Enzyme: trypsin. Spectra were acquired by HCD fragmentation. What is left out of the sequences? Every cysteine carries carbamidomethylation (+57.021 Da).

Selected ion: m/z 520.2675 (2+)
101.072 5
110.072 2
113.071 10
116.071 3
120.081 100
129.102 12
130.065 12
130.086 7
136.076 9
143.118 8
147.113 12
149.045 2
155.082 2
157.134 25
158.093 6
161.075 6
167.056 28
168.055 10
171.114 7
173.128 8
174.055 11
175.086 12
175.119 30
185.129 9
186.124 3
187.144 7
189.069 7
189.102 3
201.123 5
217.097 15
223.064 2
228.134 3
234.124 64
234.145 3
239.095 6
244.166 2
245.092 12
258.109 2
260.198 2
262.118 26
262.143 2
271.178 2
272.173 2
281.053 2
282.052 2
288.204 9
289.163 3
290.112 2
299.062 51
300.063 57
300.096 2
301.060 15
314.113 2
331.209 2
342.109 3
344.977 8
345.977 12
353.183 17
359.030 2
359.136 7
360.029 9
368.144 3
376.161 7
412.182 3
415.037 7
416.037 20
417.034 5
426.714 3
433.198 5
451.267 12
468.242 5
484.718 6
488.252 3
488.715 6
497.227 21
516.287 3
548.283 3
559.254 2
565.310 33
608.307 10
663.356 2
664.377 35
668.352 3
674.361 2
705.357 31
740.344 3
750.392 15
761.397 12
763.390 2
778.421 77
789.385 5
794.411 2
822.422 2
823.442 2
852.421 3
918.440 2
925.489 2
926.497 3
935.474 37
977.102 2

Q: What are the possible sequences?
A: NFNVNYLR
Estimated probability: 0.99

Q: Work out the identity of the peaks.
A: 120.081 -> Imm-F | 136.076 -> Imm-Y | 158.093 -> y1-17 | 175.119 -> y1 | 234.124 -> a2 | 245.092 -> b2-17 | 262.118 -> b2 | 271.178 -> y2-17 | 288.204 -> y2 | 359.136 -> b3-17 | 376.161 -> b3 | 451.267 -> y3 | 548.283 -> y4-17 | 565.310 -> y4 | 664.377 -> y5 | 761.397 -> y6-17 | 778.421 -> y6 | 925.489 -> y7

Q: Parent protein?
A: Phosphatidylcholine translocator ABCB4 (ABCB4, P21439), residues 462 to 469.

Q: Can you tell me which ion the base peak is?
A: The peak at m/z 120.081 is Imm-F: the immonium ion of phenylalanine.